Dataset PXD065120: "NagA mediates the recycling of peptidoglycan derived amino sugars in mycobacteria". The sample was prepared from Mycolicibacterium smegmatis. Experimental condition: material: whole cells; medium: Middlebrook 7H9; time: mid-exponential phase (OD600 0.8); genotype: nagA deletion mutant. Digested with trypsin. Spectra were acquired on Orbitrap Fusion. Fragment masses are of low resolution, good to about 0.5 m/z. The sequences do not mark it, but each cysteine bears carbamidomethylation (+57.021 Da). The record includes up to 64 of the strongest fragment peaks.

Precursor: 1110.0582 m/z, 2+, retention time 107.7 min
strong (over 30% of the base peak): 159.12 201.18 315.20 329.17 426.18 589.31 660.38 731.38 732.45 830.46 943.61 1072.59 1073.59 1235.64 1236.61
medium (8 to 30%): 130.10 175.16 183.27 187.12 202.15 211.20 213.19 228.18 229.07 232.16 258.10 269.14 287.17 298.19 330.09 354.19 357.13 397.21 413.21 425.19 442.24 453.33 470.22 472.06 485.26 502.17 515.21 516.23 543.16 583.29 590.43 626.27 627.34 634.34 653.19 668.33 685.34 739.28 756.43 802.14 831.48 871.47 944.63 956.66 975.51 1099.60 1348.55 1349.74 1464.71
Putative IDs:
- AEQWQLDLYELVAASQAAGR: very strong
Explained intensity: 56%; Bond coverage: 15 of 19; Protein: Cytoplasmic peptidase PepQ (pepQ, I7FL25); Residues whose order the peaks leave open: A1-E2, Q5-L6, Q16-A18
Ion assignments: y1 at 175.16 | y2 at 232.16 | y5 at 502.17 | y6 at 589.31 | y7 at 660.38 | y8 at 731.38 | y9 at 830.46 | y10 at 943.61 | y11 at 1072.59 | y12 at 1235.64 | b2 at 201.18 | b3 at 329.17 | b4 at 515.21 | b6 at 756.43 | b7 at 871.47 | y4-NH3 at 357.13 | y5-NH3 at 485.26 | b5-NH3 at 626.27 | b6-NH3 at 739.28 | immonium W at 159.12 | y6 iso1 at 590.43 | y8 iso1 at 732.45 | y9 iso1 at 831.48 | y10 iso1 at 944.63 | y11 iso1 at 1073.59 | y12 iso1 at 1236.61